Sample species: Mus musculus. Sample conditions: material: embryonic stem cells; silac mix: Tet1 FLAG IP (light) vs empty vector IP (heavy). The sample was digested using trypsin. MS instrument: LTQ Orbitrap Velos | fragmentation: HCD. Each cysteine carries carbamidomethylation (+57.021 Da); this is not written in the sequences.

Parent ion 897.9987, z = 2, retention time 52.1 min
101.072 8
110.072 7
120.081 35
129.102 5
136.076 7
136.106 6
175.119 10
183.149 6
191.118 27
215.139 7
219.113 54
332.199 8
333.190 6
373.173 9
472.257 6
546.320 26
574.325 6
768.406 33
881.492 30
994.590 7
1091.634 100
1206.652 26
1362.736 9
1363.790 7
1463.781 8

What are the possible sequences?
AFLTGVDPILGHQLSAR [high]

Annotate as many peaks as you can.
{"1091.634": "y10", "219.113": "b2", "120.081": "imm(F)", "768.406": "y7", "881.492": "y8", "191.118": "a2", "1206.652": "y11", "546.320": "y10++", "175.119": "y1", "1362.736": "y13", "373.173": "internal-TGVD", "332.199": "b3", "1463.781": "y14", "101.072": "imm(Q)", "215.139": "internal-LT", "110.072": "imm(H)", "994.590": "y9", "472.257": "b5-H2O", "574.325": "y5", "333.190": "y3"}